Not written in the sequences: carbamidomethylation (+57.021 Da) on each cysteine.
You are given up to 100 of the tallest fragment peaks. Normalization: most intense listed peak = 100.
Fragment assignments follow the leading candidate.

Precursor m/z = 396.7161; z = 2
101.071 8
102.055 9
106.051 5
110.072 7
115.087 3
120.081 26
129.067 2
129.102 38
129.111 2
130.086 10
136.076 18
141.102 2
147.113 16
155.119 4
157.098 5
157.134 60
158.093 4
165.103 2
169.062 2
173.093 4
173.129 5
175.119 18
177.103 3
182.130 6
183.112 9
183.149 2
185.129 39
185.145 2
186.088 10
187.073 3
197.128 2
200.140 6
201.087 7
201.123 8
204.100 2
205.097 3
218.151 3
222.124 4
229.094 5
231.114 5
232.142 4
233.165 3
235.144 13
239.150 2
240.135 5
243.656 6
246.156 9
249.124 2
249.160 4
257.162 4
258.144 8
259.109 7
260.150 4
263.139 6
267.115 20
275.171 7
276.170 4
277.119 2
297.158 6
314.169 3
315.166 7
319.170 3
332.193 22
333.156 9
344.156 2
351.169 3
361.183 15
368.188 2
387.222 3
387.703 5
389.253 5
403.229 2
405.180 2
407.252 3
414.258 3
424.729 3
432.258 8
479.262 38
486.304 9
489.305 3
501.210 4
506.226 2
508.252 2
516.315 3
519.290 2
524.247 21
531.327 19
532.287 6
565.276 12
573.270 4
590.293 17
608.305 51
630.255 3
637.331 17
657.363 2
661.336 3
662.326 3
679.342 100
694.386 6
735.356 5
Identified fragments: 147.113: y1 | 275.171: y2 | 332.193: y3 | 479.262: y4 | 240.135: y4²⁺ | 608.305: y5 | 679.342: y6 | 185.129: b2 | 314.169: b3 | 129.102: y1-H2O | 130.086: y1-NH3 | 257.162: y2-H2O | 258.144: y2-NH3 | 315.166: y3-NH3 | 590.293: y5-H2O | 661.336: y6-H2O | 157.134: a2 | 158.093: int. GQ-CO | 173.093: int. AE-CO | 177.103: int. FG-CO | 186.088: int. GQ | 201.087: int. AE | 205.097: int. FG | 249.124: int. EF-CO | 259.109: int. EF-H2O | 277.119: int. EF | 333.156: int. FGQ | 405.180: int. AEFG | 101.071: Imm-Q | 102.055: Imm-E | 120.081: Imm-F
Rank 1: IAEFGQK (confidence 99%)
PTMs: none | Calculated mass: 791.4178 Da | Mass error: -0.1 ppm | Cleavages seen: 6 of 6 | Protein match: Dihydrolipoyllysine-residue succinyltransferase component of 2-oxoglutarate dehydrogenase complex (sucB, A0AAW9D1H6) | Organism: Burkholderia thailandensis | Neutral mass: 791.418 Da | Order not fixed by the main ion series: none

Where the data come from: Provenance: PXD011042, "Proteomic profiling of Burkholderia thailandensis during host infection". Species listed for the study: Homo sapiens and Burkholderia thailandensis. Digestion: trypsin. Spectra were acquired on Q Exactive.